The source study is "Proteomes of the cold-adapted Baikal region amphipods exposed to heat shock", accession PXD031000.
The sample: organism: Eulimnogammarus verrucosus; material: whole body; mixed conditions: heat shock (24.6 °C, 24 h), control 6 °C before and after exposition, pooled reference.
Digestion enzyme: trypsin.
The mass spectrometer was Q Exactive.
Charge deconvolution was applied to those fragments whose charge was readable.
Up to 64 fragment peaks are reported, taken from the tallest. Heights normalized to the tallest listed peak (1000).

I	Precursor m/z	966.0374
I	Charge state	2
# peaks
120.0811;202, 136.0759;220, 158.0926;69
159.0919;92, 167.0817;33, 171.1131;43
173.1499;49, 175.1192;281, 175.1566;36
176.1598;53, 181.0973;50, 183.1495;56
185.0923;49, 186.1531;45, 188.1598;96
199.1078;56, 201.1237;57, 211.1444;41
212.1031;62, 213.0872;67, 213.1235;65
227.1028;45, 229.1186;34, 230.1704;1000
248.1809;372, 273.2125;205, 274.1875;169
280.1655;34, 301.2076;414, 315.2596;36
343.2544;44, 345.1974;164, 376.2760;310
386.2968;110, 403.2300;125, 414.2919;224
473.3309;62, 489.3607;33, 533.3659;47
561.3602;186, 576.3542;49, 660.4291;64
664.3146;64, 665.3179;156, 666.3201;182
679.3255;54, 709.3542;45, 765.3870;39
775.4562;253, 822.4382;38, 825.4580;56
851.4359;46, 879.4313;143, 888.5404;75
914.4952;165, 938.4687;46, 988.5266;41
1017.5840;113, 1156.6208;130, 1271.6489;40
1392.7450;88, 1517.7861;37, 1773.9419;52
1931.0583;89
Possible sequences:
1. (+229.16)-AIFVDLEPSVIDEVR (0.90)
Molecular formula: C85[13C]4H144N19[15N]O27
Calculated monoisotopic mass: 1930.0614 Da
Error: -0.6 ppm
Share of listed intensity explained: 54%
Stretches of unproven order: P8-D12
Peaks accounted for:
| m/z | ion |
|---|---|
| 230.17 | tag ion |
| 301.21 | b1 |
| 175.12 | y1 |
| 775.46 | b5 |
| 414.29 | b2 |
| 273.21 | a1 |
| 120.08 | Imm-F |
| 561.36 | b3 |
| 274.19 | y2 |
| 914.50 | y8 |
| 1156.62 | y10 |
| 403.23 | y3 |
| 1017.58 | b7 |
| 386.30 | a2 |
| 1931.06 | precursor |
| 888.54 | b6 |
| 158.09 | y1-NH3 |
| 660.43 | b4 |
| 533.37 | a3 |
| 1271.65 | y11 |
| 1517.79 | y13 |